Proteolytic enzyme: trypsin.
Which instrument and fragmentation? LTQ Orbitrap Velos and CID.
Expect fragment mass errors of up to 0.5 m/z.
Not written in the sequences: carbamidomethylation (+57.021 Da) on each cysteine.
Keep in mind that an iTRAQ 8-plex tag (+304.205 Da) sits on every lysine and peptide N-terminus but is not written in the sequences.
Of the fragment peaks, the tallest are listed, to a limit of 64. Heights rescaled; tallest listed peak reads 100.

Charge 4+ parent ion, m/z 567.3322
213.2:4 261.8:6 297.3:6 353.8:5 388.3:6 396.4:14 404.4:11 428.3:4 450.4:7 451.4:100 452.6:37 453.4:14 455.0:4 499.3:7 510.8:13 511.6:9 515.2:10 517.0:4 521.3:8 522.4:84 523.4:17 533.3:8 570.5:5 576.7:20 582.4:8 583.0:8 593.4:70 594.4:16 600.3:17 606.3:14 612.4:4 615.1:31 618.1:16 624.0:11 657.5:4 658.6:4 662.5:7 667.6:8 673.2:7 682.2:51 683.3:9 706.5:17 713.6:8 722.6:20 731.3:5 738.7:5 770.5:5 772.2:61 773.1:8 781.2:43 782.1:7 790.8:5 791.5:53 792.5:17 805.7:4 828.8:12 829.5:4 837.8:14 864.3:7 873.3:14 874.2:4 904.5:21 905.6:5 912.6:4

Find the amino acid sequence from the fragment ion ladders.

Taking the precursor at m/z 567.3322 with its charge of 4+, we get a neutral mass of 2265.300 Da.

From a start of water plus a proton (19.018), the y ions read from the C-terminal end:
y1 451.4: +432.4 = K(+304.21)
y2 522.4: +71.0 = A
y3 593.4: +71.0 = A
y4 706.5: +113.1 = L/I
y5 805.7: +99.2 = V
From the end of the y ladder to the whole peptide (MH+): 1460.6 = a stretch that the mass alone does not identify

b series (read from the N-terminus; start 1.007, a proton):
b1 404.4: +403.4 = V with the terminal +304.21
b2 533.3: +128.9 = E
b3 662.5: +129.2 = E
b4 791.5: +129.0 = E
b5 904.5: +113.0 = L/I

Given the precursor mass, the b ion at 904.5 and the y ion at 805.7 break bonds that are 557.1 apart: a stretch that the mass alone does not identify

Sequence with mass gaps: VEEEL{557.1}VLAAK. L is written for L/I.

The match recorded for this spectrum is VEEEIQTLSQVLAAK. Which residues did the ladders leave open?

The gap of 557.1 is QTLSQ, calculated 557.281.
The whole peptide comes to 2265.304 Da, against 2265.300 measured.

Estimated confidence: confident, 99%
Fragment ions: [(451.4, "y1"), (522.4, "y2"), (261.8, "y2^2"), (593.4, "y3"), (297.3, "y3^2"), (706.5, "y4"), (353.8, "y4^2"), (805.7, "y5"), (510.8, "y7^2"), (618.1, "y9^2"), (682.2, "y10^2"), (738.7, "y11^2"), (404.4, "b1"), (533.3, "b2"), (662.5, "b3"), (791.5, "b4"), (396.4, "b4^2"), (904.5, "b5"), (624.0, "b8^2"), (667.6, "b9^2"), (781.2, "b11^2"), (837.8, "b12^2"), (873.3, "b13^2"), (615.1, "b8-H2O^2"), (722.6, "b10-H2O^2"), (772.2, "b11-H2O^2"), (523.4, "y2 isotope"), (594.4, "y3 isotope"), (792.5, "b4 isotope"), (905.6, "b5 isotope")]